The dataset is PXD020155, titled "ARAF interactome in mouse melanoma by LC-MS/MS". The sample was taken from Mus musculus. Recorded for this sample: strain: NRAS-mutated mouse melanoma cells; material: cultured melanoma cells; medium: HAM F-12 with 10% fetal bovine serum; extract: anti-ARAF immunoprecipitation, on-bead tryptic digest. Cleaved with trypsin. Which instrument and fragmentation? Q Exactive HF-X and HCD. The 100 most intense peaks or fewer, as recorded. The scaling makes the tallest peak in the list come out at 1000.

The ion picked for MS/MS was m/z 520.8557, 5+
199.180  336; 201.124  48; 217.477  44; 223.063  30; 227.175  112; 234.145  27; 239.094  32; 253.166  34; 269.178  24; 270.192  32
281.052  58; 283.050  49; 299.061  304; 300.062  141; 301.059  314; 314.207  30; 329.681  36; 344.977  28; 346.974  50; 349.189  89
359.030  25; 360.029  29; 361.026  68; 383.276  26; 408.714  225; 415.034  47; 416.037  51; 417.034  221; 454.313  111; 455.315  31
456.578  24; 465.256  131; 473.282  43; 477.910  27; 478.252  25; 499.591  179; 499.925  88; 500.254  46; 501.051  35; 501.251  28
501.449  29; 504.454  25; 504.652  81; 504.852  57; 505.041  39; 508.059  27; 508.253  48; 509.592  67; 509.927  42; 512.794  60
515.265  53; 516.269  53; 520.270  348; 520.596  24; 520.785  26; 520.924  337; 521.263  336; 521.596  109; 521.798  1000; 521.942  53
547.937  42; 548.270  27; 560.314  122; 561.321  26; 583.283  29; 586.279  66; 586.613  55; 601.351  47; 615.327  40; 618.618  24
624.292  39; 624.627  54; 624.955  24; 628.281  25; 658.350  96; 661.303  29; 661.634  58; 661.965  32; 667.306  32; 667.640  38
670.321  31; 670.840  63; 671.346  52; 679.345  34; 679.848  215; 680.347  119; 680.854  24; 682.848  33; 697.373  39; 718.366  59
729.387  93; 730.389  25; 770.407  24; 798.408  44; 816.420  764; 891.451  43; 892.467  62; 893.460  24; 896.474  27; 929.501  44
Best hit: QMPSFPEMVYYIQEKASHRMK (prob. 60%)
Measured neutral mass: 2599.242 Da
Assigned peaks: 658.350 y5 | 329.681 y5 2+ | 729.387 y6 | 892.467 y14 2+ | 730.389 y6 isotope